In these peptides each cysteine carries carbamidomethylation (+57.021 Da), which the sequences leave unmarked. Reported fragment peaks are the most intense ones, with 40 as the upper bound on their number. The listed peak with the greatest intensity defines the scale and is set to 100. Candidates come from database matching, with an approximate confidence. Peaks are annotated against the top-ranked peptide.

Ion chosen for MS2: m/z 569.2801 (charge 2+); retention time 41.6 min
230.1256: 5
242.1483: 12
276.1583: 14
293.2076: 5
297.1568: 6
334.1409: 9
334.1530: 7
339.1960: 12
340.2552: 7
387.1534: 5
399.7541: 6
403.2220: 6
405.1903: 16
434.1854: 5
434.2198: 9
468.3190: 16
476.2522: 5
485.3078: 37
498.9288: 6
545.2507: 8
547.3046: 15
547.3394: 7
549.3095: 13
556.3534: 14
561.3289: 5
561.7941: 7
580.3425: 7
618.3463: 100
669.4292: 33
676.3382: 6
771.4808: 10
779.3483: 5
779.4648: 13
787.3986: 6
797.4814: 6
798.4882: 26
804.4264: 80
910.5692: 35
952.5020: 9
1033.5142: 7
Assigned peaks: y2 276.1583; b3 334.1409; internal-AFW 405.1903; y4 434.2198; y8^2 476.2522; y5 547.3046; y6 618.3463; y7-NH3 787.3986; y7 804.4264
First choice: DAFWALASEK (confident)
Modifications: none
Calculated monoisotopic mass: 1136.5502 Da
Source protein: WecG/TagA-family glycosyltransferase HfsJ (hfsJ, A0A0H3C3R6)
Position in protein: 121-130
Taxon: Caulobacter vibrioides
Order not fixed by the main ion series: D1-A2, A7-S8, E9-K10
Likely interfering peptide: LILQIAPAVAK/2 at m/z 568.87, with b4 468.3190; y5 485.3078; y7 669.4292; y9 910.5692

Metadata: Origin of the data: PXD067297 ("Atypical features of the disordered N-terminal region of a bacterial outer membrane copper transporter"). The sample derives from Caulobacter vibrioides NA1000. Sample conditions: strain: NA1000; medium: PYE. Digestion protease: trypsin. Acquisition instrument: timsTOF Pro.